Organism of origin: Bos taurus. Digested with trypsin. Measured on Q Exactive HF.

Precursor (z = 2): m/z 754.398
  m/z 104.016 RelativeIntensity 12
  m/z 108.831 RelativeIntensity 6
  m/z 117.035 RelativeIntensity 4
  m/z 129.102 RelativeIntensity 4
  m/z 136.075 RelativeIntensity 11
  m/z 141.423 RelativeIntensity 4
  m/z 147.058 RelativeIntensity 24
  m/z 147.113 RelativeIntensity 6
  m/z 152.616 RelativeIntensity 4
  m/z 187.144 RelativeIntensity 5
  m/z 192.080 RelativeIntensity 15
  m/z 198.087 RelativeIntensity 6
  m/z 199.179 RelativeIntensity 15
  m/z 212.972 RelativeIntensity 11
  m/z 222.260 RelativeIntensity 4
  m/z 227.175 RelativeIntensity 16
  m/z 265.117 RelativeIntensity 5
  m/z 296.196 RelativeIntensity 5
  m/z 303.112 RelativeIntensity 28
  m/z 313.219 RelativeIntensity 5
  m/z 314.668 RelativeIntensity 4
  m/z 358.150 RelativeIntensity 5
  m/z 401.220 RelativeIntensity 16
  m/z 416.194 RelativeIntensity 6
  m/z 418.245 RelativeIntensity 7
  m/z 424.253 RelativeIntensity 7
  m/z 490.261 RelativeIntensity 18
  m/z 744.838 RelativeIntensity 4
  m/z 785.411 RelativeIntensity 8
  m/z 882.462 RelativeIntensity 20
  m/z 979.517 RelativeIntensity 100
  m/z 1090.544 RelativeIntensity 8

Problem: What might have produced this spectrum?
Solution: {"ILC(pam)QPPPEIQNGK": "99%"}

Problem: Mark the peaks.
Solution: y1+ 147.113; y7+ 785.411; y8+ 882.462; y9+ 979.517; y9++ 490.261; b2+ 227.175; b3+ 401.220; y1-H2O+ 129.102; y10-NH3+ 1090.544; a2+ 199.179; C(pam)Q internal 303.112; LC(pam)Q internal 416.194

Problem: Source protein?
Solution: Membrane cofactor protein (CD46, Q6VE48), residues 169 to 181.

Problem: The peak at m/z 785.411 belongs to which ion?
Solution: Peak at m/z 785.411, assigned y7+: the last 7 residues (PEIQNGK), charge 1+.